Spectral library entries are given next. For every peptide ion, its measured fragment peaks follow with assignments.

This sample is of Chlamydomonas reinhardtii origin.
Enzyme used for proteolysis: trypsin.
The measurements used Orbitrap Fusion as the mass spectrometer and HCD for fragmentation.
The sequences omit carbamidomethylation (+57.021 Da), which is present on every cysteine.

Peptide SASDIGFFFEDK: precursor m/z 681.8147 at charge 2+
mz = 120.0807 | RelativeIntensity = 58 | annotation = F immonium; mz = 129.1019 | RelativeIntensity = 44 | annotation = y(1)-H2O; mz = 131.0815 | RelativeIntensity = 215 | annotation = a(2); mz = 159.0763 | RelativeIntensity = 195 | annotation = b(2); mz = 173.4786 | RelativeIntensity = 184; mz = 173.4833 | RelativeIntensity = 1000; mz = 187.5744 | RelativeIntensity = 37; mz = 206.7620 | RelativeIntensity = 36
mz = 232.2278 | RelativeIntensity = 36; mz = 252.9673 | RelativeIntensity = 38; mz = 262.1396 | RelativeIntensity = 88 | annotation = y(2); mz = 266.4706 | RelativeIntensity = 38; mz = 267.7797 | RelativeIntensity = 36; mz = 272.5438 | RelativeIntensity = 38; mz = 273.1861 | RelativeIntensity = 40; mz = 273.6015 | RelativeIntensity = 36
mz = 287.6472 | RelativeIntensity = 36; mz = 329.7109 | RelativeIntensity = 37; mz = 331.8531 | RelativeIntensity = 36; mz = 343.1241 | RelativeIntensity = 50 | annotation = b(4)-H2O; mz = 345.6258 | RelativeIntensity = 37; mz = 354.2624 | RelativeIntensity = 42; mz = 361.1349 | RelativeIntensity = 124 | annotation = b(4); mz = 368.4027 | RelativeIntensity = 40
mz = 373.1712 | RelativeIntensity = 65 | annotation = y(3)-H2O; mz = 381.9728 | RelativeIntensity = 38; mz = 446.2236 | RelativeIntensity = 85; mz = 467.0341 | RelativeIntensity = 39; mz = 496.0358 | RelativeIntensity = 37; mz = 530.3122 | RelativeIntensity = 37; mz = 538.2493 | RelativeIntensity = 78 | annotation = y(4); mz = 559.2897 | RelativeIntensity = 47
mz = 560.5402 | RelativeIntensity = 36; mz = 561.7821 | RelativeIntensity = 38; mz = 582.2908 | RelativeIntensity = 43; mz = 606.0562 | RelativeIntensity = 44; mz = 616.9815 | RelativeIntensity = 41; mz = 619.8948 | RelativeIntensity = 39; mz = 625.7020 | RelativeIntensity = 36; mz = 637.4677 | RelativeIntensity = 37
mz = 658.3714 | RelativeIntensity = 42; mz = 695.4560 | RelativeIntensity = 40; mz = 803.4203 | RelativeIntensity = 41; mz = 833.3864 | RelativeIntensity = 38; mz = 841.4518 | RelativeIntensity = 59; mz = 852.4324 | RelativeIntensity = 38; mz = 862.5059 | RelativeIntensity = 39; mz = 889.4095 | RelativeIntensity = 335 | annotation = y(7)
mz = 921.4656 | RelativeIntensity = 37; mz = 932.6209 | RelativeIntensity = 38; mz = 955.1663 | RelativeIntensity = 42; mz = 992.8629 | RelativeIntensity = 39; mz = 1002.4918 | RelativeIntensity = 104 | annotation = y(8); mz = 1059.9409 | RelativeIntensity = 38; mz = 1117.5155 | RelativeIntensity = 68 | annotation = y(9); mz = 1157.1609 | RelativeIntensity = 42
mz = 1204.5504 | RelativeIntensity = 133 | annotation = y(10); mz = 1206.8297 | RelativeIntensity = 36; mz = 1267.7334 | RelativeIntensity = 37; mz = 1313.0604 | RelativeIntensity = 38; mz = 1317.9731 | RelativeIntensity = 40; mz = 1319.7361 | RelativeIntensity = 45; mz = 1327.6866 | RelativeIntensity = 38; mz = 1360.0334 | RelativeIntensity = 37
P(correct): 99%